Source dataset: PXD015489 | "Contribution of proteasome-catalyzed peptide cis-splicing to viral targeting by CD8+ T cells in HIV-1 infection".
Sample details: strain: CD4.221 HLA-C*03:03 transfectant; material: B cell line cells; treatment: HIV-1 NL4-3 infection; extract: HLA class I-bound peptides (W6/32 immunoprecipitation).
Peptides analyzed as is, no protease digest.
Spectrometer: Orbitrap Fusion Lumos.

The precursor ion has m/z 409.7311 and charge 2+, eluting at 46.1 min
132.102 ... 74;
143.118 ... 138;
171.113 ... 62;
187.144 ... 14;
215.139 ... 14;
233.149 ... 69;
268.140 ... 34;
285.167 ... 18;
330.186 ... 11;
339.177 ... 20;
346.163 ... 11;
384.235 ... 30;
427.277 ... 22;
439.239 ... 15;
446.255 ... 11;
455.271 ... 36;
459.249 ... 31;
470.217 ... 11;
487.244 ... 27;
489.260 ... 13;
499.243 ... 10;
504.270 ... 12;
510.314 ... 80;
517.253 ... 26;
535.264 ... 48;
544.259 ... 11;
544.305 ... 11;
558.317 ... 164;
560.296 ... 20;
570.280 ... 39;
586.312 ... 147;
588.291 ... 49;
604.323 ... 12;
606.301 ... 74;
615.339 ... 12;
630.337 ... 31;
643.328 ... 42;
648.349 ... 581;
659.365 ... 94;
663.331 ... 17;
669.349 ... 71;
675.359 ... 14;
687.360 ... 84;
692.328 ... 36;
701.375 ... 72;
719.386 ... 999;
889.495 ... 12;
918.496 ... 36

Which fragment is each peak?
132.102 y(1)
233.149 y(2)
648.349 y(6)
719.386 y(7)
171.113 b(2)
384.235 b(4)
455.271 b(5)
586.312 b(6)
687.360 b(7)
215.139 y(2)-H2O
630.337 y(6)-H2O
701.375 y(7)-H2O
669.349 b(7)-H2O
143.118 a(2)
427.277 a(5)
558.317 a(6)
659.365 a(7)
285.167 int AGR

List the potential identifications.
VAGRAMTL
Assignment confidence: 99%
Runners-up: none in contention

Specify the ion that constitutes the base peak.
m/z 719.386 = y(7); the last 7 residues (AGRAMTL), charge 1+.